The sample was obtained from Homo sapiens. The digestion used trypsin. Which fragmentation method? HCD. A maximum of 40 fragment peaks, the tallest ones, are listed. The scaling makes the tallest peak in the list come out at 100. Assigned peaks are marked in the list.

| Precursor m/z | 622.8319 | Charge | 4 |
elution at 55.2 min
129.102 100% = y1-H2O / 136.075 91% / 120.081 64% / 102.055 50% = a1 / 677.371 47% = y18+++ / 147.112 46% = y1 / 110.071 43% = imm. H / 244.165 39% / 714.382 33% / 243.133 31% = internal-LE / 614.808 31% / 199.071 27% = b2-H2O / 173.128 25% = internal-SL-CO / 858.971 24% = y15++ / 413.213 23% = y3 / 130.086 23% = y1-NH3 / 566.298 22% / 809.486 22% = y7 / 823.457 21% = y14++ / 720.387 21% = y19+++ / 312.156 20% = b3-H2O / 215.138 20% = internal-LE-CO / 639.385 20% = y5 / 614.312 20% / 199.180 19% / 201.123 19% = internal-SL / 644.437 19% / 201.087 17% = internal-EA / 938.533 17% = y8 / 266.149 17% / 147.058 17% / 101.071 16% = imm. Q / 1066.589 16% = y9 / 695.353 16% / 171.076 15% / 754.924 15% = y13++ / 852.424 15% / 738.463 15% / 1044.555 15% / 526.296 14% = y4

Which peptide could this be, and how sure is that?
ESLEAEIAHSQVKQEAVLLHEK, probability 99%

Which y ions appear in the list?
y1, y3, y4, y5, y7, y8, y9, y13, y14, y15, y18 and y19.

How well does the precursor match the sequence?
The calculated value is m/z 622.8315, and the resulting error is +0.6 ppm.